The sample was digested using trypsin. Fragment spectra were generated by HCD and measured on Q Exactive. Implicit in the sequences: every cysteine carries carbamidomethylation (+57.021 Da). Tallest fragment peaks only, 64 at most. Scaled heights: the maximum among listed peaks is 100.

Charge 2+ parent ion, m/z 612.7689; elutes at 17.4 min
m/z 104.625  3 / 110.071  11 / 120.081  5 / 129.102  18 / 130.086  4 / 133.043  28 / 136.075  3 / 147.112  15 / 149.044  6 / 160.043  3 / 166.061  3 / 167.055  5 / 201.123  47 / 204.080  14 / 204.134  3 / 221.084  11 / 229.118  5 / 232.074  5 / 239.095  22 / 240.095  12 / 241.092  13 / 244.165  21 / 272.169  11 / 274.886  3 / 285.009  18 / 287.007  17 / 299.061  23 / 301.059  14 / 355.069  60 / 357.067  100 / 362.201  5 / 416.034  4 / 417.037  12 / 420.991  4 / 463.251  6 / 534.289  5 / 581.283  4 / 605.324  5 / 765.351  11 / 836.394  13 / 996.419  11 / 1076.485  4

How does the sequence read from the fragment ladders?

In neutral form, the 2+ precursor at m/z 612.7689 has a mass of 1223.523 Da.

y ladder, read from the C-terminal end, beginning with water plus a proton (19.018):
y1 147.112: +128.094 = K
y2 204.134: +57.022 = G
y4 362.201: +158.067 = a mass that would fit A + S, or G + T
y5 463.251: +101.050 = T
y6 534.289: +71.038 = A
y7 605.324: +71.035 = A
y8 765.351: +160.027 = C(+57.02)
y9 836.394: +71.043 = A
y10 996.419: +160.025 = C(+57.02)
Remainder from the last y ion to MH+: 228.11 = a mass that would fit D + L/I, or E + V, or M + P

The steps fix (228.11 Da)CACAAT(158.067 Da)GK, where a mass stands for residues that they leave open.

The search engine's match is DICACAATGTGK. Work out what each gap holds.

228.11: DI, 228.111 by calculation
158.067: GT, 158.069 by calculation
The peptide's calculated mass is 1223.527 Da.

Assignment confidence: 99%
Annotated peaks: 129.102 y1-H2O, 130.086 y1-NH3, 133.043 imm. C(cam), 147.112 y1, 201.123 a2, 204.134 y2, 229.118 b2, 362.201 y4, 463.251 y5, 534.289 y6, 605.324 y7, 765.351 y8, 836.394 y9, 996.419 y10